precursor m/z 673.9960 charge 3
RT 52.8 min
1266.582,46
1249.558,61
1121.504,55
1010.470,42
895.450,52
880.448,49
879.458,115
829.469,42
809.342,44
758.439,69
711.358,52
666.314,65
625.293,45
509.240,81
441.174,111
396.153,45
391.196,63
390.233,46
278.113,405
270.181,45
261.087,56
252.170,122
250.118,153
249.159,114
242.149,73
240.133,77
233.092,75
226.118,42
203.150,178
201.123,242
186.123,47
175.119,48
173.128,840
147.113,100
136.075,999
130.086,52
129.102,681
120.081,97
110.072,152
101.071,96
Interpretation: not identified
Precursor neutral mass: 2018.966 Da

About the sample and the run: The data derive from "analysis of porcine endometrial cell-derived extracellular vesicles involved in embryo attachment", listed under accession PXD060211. Source organism: Sus scrofa domesticus. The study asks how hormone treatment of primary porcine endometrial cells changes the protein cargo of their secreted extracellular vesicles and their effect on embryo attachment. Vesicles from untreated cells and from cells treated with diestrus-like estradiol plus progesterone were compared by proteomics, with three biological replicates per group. Sample details: strain: primary endometrial cells; material: extracellular vesicles from cell culture medium; medium: DMEM without fetal bovine serum. Proteins were digested with trypsin. Recorded on Q Exactive.